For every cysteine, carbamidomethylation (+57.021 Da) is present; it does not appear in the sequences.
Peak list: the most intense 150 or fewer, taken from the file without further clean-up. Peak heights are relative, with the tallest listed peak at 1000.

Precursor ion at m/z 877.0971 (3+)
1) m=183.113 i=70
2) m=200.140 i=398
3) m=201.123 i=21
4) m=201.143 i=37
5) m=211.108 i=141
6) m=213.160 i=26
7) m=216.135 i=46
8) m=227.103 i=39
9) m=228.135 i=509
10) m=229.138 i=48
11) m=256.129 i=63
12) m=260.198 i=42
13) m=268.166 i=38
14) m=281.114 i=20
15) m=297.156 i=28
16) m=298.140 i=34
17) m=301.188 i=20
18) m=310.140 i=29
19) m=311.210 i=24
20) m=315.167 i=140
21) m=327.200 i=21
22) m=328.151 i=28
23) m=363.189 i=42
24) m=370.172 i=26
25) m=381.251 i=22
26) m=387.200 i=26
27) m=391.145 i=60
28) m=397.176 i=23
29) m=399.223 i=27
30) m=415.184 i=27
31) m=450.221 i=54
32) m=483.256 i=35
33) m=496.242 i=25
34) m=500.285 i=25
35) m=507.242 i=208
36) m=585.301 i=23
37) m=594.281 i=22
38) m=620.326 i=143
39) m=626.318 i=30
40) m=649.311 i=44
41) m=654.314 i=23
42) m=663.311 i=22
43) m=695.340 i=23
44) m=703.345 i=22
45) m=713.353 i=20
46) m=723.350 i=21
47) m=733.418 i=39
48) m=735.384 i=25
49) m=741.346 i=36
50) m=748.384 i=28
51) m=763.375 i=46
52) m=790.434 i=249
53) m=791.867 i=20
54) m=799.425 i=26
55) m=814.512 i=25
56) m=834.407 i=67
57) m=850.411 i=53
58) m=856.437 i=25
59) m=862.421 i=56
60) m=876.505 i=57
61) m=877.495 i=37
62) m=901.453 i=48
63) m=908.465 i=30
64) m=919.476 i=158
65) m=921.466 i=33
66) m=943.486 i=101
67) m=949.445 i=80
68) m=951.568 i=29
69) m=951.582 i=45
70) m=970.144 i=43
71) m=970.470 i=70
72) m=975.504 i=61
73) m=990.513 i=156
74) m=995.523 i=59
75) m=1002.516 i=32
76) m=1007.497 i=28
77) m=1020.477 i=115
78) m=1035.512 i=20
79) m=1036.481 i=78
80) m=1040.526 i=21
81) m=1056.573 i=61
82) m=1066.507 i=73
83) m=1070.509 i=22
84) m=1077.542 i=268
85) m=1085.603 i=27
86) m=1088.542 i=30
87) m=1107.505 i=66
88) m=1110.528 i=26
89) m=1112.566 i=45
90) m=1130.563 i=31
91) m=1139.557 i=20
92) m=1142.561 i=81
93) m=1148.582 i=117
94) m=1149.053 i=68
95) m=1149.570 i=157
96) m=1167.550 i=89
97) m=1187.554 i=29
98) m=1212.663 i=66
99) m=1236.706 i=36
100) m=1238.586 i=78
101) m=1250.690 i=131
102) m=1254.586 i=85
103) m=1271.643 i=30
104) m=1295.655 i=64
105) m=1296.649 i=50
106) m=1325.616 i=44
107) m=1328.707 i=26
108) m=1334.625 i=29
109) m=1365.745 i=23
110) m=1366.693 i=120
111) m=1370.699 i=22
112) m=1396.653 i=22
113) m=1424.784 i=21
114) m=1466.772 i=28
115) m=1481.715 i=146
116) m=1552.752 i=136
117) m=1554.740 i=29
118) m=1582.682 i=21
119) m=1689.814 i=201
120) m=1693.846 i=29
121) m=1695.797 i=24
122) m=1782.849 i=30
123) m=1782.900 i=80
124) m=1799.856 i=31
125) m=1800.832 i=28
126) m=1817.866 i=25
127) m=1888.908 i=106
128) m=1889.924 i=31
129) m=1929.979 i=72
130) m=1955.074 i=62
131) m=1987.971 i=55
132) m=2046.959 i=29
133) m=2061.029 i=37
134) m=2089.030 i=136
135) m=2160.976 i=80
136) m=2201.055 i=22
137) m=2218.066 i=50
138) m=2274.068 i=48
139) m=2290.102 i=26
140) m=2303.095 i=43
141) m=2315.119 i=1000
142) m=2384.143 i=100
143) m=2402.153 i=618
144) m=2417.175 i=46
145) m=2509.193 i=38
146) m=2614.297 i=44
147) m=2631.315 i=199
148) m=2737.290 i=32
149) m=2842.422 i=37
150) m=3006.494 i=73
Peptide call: NLSPETVAQHADAFASAEGLLGSSEK
Confidence in the match: 99%
Chemical formula: C112H177N31O42
Theoretical neutral mass: 2628.2667 Da
Precursor error: +1.0 ppm
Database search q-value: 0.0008
Neutral mass: 2628.269 Da
What each peak is:
mz,ion
183.11,int(LS-H2O)
200.14,a2
201.12,int(LS)
201.14,a2 isotope
211.11,b2-NH3
227.10,int(PE)
228.14,b2
229.14,b2 isotope
297.16,b3-H2O
298.14,b3-NH3
310.14,int(PET-H2O)
315.17,b3
328.15,int(PET)
363.19,y3
415.18,int(SPET)
450.22,y4
507.24,y5
620.33,y6
626.32,int(PETVAQ)
733.42,y7
790.43,y8
919.48,y9
990.51,y10
1077.54,b10
1130.56,b11-H2O
1148.58,b11
1149.05,y23-H2O++
1295.66,y13
1296.65,y13 isotope
1366.69,y14
1481.72,b14
1552.75,b15
1689.81,y17
1799.86,y18-H2O
1800.83,y18-NH3
1817.87,y18
1888.91,y19
1889.92,y19 isotope
1987.97,y20
2089.03,y21
2201.06,y22-NH3
2218.07,y22
2315.12,y23
2384.14,y24-H2O
2402.15,y24

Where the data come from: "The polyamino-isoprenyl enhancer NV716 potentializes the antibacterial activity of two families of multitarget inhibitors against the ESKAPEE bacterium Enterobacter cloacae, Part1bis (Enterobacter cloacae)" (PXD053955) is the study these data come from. The specimen is from Enterobacter cloacae. Proteins were subjected to digestion with trypsin. For these measurements the instrument was Q Exactive Plus. Note that fragments of known charge are reported as if singly charged.